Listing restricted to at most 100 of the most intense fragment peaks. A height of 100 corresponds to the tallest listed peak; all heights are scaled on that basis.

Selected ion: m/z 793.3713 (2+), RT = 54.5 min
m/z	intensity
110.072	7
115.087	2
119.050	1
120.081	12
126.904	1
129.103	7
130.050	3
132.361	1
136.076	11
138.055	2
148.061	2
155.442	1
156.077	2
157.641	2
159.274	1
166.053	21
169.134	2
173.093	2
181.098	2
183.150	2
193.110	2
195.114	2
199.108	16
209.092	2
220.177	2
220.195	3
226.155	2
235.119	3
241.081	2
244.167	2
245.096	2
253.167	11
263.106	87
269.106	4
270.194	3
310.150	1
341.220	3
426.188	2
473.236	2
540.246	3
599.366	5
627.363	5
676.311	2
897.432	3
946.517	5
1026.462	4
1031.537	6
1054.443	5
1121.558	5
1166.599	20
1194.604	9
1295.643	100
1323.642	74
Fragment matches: y1 at 166.053 | y2 at 263.106 | b2 at 270.194 | b5 at 627.363 | b9 at 1031.537 | b10 at 1194.604 | b11 at 1323.642 | y2-CH4SO at 199.108 | y2-H2O at 245.096 | b2-NH3 at 253.167 | a5 at 599.366 | a10 at 1166.599 | a11 at 1295.643 | internal-PP at 195.114 | imm Y at 136.076
Candidate: IRPPYPSYGYEPM[+15.9949]
Confidence in the match: 99%
Bonds covered: 6 of 12
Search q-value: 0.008
Species: Homo sapiens
Stretches of unproven order: I1-R2, P3-Y5, P6-G9

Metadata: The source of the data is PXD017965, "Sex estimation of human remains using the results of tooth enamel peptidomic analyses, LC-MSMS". Sample source (organism): Homo sapiens. The peptides were analyzed without enzymatic digestion. Measured on Q Exactive.